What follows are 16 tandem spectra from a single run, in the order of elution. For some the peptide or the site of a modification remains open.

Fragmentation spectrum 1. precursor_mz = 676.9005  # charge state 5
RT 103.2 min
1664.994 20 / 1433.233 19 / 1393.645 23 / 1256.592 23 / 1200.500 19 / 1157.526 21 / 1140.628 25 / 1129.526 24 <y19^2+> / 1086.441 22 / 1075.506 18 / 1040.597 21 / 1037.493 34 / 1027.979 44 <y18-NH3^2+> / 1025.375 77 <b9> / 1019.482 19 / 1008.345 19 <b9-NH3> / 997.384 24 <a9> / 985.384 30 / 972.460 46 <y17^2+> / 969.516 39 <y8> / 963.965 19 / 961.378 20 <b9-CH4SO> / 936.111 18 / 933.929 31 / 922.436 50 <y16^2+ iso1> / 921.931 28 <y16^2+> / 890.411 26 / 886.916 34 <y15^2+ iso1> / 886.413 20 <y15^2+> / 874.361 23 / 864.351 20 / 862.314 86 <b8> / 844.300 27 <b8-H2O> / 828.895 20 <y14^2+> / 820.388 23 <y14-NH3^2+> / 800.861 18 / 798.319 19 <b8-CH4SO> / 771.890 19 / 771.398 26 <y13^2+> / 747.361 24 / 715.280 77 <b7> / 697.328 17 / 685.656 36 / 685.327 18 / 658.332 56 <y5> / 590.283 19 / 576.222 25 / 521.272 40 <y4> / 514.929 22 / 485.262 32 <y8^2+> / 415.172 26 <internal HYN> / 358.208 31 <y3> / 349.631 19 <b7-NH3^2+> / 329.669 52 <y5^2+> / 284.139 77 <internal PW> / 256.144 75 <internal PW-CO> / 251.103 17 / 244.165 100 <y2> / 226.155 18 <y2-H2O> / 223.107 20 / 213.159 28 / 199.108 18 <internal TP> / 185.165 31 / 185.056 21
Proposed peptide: DNGYHGAM[Oxidation]YPWQTADDGREETPTIHYNPK via the M+1 peak (confident)

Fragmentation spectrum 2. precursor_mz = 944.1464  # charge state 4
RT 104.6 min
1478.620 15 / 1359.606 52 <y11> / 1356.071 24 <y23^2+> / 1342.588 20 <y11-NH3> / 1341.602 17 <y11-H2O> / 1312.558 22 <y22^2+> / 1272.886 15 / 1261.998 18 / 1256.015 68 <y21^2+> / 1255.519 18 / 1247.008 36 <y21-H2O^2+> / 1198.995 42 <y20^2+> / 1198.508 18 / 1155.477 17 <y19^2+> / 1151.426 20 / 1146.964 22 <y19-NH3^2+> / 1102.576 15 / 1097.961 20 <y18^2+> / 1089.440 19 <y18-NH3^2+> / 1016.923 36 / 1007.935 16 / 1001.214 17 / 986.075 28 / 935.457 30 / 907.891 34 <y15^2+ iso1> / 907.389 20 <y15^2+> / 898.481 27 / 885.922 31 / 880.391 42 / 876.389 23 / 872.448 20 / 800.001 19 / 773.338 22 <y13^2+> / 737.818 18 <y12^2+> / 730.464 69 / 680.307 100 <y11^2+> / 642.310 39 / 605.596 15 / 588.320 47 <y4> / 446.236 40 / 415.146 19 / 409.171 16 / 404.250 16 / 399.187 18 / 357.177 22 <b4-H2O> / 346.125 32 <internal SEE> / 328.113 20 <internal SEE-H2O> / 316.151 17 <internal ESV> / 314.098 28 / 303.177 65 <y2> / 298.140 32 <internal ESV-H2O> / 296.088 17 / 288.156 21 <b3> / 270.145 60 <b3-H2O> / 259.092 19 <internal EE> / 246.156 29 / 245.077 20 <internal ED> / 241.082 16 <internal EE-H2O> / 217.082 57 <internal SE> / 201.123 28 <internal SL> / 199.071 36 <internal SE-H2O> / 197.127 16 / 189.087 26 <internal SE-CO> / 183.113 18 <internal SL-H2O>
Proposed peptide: SSLSEESVEDSINSN[Deamidated]YSMHMADHGTETMDREQR (leaning); else SSLSEESVEDSIN[Deamidated]SNYSMHMADHGTETMDREQR (doubtful)
The site of the modification is ambiguous.

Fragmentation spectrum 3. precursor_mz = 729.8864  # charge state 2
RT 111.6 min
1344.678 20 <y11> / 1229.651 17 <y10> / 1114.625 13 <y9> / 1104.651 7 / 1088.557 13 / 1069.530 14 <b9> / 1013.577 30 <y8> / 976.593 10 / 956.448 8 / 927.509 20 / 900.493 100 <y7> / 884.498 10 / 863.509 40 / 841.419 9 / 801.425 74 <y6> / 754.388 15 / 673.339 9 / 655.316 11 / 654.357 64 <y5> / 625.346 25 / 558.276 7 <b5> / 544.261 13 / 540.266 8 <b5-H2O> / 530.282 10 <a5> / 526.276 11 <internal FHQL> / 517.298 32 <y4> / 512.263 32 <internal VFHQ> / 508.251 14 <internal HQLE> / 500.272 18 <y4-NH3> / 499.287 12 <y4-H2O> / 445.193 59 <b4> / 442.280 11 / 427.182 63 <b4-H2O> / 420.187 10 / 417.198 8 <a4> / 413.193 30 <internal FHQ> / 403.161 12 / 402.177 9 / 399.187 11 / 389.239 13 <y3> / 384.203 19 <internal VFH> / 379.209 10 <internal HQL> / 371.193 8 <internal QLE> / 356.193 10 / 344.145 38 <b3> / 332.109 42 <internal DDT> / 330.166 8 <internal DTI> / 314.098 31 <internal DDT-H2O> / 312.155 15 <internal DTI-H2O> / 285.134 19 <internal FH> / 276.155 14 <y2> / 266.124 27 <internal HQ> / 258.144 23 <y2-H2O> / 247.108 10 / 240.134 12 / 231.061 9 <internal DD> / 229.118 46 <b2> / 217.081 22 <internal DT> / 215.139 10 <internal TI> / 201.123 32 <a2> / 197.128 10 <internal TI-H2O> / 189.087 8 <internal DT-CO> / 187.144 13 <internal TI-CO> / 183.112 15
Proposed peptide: IDDTIVFHQLEK via the M+1 peak (confident)

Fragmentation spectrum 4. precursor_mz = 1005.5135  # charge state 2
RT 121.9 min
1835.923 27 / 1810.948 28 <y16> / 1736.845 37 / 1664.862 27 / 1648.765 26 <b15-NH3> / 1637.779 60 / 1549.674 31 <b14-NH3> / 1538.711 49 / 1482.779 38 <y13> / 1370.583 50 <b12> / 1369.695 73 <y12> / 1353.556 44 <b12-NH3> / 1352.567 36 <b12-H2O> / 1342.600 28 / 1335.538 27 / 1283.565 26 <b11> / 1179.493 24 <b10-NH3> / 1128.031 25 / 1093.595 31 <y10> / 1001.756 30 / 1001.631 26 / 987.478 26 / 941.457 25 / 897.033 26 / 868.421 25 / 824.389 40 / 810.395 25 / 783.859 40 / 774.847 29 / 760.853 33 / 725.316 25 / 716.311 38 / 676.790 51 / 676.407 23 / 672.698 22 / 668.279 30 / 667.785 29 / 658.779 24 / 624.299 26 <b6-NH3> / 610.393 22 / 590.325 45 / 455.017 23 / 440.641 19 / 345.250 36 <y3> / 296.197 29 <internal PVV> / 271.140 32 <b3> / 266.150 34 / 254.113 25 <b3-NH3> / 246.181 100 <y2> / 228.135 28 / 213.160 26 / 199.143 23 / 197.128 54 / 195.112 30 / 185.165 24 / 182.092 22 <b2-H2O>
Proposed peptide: QAAEQLFEEQSSPVVVVK plus a sodium ion in place of a proton (+21.982 Da), site not determined (fairly confident)

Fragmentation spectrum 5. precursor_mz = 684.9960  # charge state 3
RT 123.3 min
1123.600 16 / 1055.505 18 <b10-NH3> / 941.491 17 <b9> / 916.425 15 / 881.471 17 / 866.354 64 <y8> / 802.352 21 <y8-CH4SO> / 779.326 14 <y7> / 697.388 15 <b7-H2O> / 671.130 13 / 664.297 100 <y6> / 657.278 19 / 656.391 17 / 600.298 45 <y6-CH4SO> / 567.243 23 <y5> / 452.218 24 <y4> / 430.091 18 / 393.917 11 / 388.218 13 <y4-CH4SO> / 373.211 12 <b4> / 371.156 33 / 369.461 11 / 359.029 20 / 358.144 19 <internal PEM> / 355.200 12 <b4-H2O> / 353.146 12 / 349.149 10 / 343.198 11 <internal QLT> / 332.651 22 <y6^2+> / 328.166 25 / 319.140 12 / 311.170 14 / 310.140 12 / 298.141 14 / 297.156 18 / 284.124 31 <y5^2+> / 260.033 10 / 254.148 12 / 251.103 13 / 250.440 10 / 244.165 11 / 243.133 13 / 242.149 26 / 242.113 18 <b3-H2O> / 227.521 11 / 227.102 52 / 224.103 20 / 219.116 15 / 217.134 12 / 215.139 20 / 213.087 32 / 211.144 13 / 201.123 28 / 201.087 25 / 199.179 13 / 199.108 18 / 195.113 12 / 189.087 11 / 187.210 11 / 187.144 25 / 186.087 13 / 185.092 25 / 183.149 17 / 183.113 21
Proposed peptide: ATSIQLTPEMLSDPDAM[Oxidation]SK via the M+2 peak (fairly confident)

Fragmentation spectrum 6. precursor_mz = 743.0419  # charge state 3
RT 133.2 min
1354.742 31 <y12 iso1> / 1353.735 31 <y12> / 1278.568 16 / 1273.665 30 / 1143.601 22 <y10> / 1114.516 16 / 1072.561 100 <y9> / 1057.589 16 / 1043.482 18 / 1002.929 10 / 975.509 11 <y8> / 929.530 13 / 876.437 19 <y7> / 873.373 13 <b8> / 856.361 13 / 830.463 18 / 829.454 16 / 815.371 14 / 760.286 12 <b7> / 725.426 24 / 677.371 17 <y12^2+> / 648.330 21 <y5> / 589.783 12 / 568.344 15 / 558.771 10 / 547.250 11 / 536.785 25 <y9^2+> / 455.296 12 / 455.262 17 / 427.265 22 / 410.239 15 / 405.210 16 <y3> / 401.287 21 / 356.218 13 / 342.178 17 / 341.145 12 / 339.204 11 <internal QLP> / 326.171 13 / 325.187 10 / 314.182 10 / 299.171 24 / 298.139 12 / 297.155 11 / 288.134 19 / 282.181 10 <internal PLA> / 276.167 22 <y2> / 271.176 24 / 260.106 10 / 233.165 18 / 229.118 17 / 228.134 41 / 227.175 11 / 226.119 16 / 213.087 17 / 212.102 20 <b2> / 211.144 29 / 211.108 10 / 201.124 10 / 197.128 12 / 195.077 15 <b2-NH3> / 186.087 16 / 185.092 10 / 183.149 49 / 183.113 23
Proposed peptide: NPDSSMQLPLAPVLDKDETR via the M+1 peak (confident)

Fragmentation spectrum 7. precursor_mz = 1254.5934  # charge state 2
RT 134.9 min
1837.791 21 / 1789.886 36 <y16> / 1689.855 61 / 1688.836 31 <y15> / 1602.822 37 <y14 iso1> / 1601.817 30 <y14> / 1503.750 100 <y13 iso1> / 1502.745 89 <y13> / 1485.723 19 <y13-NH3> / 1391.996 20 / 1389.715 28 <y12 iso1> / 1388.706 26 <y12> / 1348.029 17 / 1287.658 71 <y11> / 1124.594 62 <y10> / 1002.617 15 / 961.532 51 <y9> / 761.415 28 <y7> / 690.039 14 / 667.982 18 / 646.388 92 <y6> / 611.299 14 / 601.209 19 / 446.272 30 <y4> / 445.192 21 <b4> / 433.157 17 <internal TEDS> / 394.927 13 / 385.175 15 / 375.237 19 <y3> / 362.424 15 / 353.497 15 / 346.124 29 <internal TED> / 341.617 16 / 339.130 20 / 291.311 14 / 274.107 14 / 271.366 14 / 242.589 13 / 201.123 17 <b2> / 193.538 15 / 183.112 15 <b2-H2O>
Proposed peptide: VTEDSADTSVNTYYSIDSIASIR via the M+1 peak (confident)

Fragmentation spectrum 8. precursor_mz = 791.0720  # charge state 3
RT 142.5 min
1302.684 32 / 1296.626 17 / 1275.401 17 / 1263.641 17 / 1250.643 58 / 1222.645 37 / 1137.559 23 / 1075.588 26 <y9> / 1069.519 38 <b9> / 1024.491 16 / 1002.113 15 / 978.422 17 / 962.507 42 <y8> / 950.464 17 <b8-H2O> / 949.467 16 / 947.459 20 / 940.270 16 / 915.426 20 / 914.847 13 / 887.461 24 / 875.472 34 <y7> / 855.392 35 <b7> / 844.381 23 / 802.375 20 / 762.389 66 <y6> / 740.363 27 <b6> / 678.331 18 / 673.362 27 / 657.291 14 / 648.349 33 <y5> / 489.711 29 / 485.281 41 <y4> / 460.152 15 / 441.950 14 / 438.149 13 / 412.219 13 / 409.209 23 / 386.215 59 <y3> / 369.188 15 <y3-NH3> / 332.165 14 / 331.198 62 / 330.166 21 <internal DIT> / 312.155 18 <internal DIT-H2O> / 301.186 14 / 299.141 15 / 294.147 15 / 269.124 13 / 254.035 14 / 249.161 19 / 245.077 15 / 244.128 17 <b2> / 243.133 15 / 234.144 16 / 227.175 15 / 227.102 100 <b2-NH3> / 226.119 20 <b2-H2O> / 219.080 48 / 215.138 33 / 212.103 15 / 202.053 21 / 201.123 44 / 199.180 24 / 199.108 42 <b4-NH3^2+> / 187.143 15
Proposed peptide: KDIGYYDITPEISLNYVPNR via the M+1 peak (confident)

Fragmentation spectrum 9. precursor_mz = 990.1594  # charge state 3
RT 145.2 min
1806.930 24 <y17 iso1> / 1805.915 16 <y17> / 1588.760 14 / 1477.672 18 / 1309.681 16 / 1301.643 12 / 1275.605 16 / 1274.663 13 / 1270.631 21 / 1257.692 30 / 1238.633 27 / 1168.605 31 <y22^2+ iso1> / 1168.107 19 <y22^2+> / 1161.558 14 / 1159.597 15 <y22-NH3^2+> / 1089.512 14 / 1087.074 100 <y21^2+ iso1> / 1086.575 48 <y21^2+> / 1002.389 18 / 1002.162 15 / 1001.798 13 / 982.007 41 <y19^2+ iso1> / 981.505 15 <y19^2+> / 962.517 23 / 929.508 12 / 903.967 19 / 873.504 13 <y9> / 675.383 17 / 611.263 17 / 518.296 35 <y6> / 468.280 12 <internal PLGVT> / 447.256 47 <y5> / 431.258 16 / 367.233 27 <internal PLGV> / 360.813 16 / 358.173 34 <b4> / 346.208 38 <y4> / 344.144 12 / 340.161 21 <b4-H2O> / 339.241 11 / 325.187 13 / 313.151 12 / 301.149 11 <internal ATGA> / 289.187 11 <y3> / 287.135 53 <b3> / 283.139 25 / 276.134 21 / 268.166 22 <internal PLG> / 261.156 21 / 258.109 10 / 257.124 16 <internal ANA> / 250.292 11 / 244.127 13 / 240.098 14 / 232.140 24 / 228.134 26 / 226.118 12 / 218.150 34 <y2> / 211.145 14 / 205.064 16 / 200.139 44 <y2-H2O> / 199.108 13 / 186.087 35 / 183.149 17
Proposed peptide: TANAAGM[Oxidation]YPLGVTWGYRPGDELLATGAAK via the M+1 peak (doubtful)

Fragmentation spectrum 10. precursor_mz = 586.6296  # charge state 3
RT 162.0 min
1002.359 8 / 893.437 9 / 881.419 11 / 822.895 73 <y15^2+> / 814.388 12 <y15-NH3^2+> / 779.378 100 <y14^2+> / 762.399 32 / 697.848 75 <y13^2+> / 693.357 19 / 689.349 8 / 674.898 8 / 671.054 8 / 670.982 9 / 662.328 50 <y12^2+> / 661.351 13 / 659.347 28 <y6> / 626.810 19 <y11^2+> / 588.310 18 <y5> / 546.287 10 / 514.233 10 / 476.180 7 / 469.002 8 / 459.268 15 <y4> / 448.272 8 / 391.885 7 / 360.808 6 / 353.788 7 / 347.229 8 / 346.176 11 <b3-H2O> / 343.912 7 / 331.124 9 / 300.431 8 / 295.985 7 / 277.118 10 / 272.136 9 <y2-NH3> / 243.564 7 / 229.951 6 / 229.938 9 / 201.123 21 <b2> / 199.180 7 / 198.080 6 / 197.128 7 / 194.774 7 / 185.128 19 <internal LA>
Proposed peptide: LSYAASIEELAEAVNR, carrying a sodium ion in place of a proton (+21.982 Da) at an undetermined site (fairly confident)

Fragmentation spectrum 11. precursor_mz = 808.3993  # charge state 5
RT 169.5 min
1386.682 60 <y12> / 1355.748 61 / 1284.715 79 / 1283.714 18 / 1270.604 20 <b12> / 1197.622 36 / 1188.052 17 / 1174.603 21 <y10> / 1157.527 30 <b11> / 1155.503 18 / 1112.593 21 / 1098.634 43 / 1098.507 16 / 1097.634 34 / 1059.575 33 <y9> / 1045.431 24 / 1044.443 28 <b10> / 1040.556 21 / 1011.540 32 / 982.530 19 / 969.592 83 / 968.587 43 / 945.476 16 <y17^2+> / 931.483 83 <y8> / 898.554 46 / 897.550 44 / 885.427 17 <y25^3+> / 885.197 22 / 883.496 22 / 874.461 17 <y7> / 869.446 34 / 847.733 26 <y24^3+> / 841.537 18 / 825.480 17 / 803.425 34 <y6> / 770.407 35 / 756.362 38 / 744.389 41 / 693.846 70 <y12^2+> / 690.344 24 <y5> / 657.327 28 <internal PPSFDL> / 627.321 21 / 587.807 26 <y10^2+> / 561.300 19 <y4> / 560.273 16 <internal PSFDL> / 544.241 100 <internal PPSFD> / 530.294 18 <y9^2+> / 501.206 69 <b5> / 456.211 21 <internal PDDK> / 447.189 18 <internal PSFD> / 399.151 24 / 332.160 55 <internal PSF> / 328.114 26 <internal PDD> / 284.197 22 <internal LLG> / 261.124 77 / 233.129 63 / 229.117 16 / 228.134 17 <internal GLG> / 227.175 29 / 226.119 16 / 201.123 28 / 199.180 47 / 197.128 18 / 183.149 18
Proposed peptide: NSNNAPPSFDLILLGLGDDGHTASLMPDDKGALEEKER via the M+1 peak (fairly confident)

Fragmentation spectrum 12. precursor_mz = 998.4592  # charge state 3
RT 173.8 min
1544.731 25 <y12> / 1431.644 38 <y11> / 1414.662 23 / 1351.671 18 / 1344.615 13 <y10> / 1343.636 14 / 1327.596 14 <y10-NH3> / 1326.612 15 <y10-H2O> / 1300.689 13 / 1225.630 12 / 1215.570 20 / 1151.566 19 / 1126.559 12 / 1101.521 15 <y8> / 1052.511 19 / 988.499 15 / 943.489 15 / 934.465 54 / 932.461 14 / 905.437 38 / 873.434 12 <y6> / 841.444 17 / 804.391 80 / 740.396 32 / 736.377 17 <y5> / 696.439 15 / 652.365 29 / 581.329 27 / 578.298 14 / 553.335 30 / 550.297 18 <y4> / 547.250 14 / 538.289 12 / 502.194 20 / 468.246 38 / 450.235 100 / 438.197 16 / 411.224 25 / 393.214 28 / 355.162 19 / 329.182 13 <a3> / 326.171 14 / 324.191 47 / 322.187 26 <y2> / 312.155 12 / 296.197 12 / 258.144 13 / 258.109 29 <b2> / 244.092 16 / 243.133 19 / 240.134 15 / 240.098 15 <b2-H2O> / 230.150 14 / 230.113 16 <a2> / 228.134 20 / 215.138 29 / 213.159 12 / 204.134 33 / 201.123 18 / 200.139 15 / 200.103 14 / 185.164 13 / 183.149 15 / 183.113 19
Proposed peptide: QEVQDGFN[Deamidated]IMDGLLSNENNHWVEFR via the M+1 peak (tentative); else QEVQDGFNIMDGLLSNENNHWVEFR via the M+2 peak (doubtful); else QEVQ[Deamidated]DGFNIMDGLLSNENNHWVEFR via the M+1 peak (doubtful)
The extra dalton could be deamidation or an isotope peak.

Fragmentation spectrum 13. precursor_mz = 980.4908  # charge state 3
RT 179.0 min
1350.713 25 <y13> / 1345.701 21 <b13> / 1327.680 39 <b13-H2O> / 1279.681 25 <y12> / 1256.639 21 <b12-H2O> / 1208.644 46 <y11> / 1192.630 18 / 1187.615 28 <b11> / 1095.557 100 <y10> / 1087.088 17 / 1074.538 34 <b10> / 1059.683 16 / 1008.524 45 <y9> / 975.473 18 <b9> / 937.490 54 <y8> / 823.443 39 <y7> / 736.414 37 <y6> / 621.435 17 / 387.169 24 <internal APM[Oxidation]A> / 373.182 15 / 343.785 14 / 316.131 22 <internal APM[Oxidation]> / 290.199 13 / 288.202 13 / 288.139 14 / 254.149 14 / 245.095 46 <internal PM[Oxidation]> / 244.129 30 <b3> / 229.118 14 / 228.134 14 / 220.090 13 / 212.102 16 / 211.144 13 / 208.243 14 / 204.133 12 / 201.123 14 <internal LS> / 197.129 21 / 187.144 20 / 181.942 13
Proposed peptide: TAAFYNVAHVLSAPM[Oxidation]AALSANSPFLFGR (fairly confident)

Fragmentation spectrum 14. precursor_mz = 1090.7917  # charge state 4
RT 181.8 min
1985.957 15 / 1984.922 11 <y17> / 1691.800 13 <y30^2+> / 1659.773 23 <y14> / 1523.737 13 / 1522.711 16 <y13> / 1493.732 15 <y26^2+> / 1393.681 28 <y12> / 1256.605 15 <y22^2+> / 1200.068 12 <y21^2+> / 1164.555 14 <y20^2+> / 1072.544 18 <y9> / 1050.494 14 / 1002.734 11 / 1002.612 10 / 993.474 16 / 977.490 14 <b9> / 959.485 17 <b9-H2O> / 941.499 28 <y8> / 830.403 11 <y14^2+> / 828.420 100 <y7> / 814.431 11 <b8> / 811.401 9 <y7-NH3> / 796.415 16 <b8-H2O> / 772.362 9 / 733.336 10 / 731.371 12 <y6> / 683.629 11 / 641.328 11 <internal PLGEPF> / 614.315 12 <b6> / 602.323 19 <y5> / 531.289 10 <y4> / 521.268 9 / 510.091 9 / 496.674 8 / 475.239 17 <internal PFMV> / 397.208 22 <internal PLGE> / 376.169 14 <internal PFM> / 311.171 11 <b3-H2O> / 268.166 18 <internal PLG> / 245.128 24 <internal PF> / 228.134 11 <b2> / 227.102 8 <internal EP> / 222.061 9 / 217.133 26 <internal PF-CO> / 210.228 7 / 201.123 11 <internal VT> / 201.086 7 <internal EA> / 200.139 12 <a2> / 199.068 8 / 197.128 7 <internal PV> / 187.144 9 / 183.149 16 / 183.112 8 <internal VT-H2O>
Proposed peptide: QVTIGDVTYPLGEPFMVLATQNPVEHEGTYMLPEAQLDR via the M+1 peak (fairly confident)

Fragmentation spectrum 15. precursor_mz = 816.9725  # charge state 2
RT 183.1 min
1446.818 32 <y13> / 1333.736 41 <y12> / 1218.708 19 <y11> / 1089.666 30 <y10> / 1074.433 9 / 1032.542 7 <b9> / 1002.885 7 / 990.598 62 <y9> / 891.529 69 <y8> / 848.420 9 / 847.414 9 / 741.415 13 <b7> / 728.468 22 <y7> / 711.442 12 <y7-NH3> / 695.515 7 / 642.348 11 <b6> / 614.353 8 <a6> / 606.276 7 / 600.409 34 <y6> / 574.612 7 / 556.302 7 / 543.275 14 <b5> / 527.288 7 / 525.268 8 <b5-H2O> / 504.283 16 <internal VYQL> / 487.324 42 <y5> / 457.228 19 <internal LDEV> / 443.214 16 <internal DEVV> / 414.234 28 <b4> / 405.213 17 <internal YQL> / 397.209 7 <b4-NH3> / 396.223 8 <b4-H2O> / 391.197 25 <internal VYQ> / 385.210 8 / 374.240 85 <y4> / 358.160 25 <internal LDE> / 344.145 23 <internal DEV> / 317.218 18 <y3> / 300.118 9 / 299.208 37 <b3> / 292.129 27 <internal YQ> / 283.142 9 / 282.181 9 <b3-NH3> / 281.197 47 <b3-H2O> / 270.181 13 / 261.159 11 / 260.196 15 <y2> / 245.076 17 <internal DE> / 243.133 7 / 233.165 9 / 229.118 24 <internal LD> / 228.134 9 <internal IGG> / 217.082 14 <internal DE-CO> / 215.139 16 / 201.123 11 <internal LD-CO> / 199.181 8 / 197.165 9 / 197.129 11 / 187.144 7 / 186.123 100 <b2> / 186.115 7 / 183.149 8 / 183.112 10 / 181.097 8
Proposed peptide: GKLDEVVYQLIGGLK via the M+1 peak (confident)

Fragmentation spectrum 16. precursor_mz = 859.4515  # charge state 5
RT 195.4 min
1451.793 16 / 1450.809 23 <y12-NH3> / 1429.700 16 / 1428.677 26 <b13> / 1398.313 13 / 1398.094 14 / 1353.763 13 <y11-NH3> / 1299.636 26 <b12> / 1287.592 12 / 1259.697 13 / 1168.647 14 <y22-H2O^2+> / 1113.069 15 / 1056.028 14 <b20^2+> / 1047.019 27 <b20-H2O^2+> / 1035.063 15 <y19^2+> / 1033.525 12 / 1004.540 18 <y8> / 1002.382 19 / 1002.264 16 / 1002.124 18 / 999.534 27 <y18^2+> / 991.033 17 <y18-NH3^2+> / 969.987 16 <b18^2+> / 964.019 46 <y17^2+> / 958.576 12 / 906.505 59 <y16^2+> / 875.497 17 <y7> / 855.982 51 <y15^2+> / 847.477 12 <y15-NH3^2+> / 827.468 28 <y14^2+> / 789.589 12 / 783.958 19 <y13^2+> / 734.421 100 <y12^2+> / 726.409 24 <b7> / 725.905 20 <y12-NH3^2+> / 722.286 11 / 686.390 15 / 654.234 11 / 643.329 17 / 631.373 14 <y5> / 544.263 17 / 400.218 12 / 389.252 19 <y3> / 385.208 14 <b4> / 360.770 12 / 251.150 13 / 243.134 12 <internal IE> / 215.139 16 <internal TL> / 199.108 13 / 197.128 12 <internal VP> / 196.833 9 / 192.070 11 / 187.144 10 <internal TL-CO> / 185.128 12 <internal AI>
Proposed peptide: AAIELDLFSHMAEGPKDLATLAADTGSVPPRLEMLLETLR via the M+1 peak (fairly confident)

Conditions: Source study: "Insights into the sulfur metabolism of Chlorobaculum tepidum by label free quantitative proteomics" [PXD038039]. In terms of species, the sample is from Chlorobaculum tepidum TLS. Proteins were proteolysed with trypsin. The experiment used HCD for fragmentation.